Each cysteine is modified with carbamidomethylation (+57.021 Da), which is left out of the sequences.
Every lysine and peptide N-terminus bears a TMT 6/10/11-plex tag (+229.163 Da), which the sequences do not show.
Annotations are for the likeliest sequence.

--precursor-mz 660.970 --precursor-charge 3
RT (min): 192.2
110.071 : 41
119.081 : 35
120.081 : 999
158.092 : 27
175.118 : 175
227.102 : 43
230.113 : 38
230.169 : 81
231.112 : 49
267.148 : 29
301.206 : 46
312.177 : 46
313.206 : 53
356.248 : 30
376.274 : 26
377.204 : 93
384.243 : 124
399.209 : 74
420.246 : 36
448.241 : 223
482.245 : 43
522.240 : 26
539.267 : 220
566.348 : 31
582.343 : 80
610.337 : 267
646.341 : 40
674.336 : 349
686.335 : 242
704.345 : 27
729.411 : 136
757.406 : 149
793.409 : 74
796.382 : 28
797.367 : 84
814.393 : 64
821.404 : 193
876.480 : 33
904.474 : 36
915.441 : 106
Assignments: 175.118 = y1, 312.177 = y2, 399.209 = y3, 377.204 = b1, 448.241 = b2, 674.336 = b4, 821.404 = b5, 158.092 = y1-NH3, 482.245 = y4-H3PO4, 539.267 = y5-H3PO4, 686.335 = y6-H3PO4, 814.393 = y7-H3PO4, 915.441 = y8-H3PO4, 384.243 = b2-CH4SO, 610.337 = b4-CH4SO, 757.406 = b5-CH4SO, 904.474 = b6-CH4SO, 420.246 = a2, 646.341 = a4, 793.409 = a5, 227.102 = int. PE, 230.113 = int. TQ, 110.071 = imm. H, 120.081 = imm. F, 230.169 = intact tag
Peptide call: M[+15.9949]APEFFTQFGT[+79.9663]SHR, very likely; or M[+15.9949]APEFFTQFGTS[+79.9663]HR, long shot
PTMs: oxidation on M1 and phosphorylation on T11; Molecular formula: C83[13C]4H127N21[15N]O27PS; Calculated mass: 1979.8804 Da; Intensity explained: 84%; Bonds covered: 7 of 13; Organism: Chlamydomonas reinhardtii; Precursor neutral mass: 1979.888 Da; Order not shown by the fragments: P3-E4, F6-T11

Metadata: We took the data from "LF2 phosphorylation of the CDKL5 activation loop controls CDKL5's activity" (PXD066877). Material from Chlamydomonas reinhardtii was analysed. Experimental condition: method: TMT 6-plex, Q Exactive Plus. Proteolysis was carried out with trypsin. Peptides were fragmented with HCD.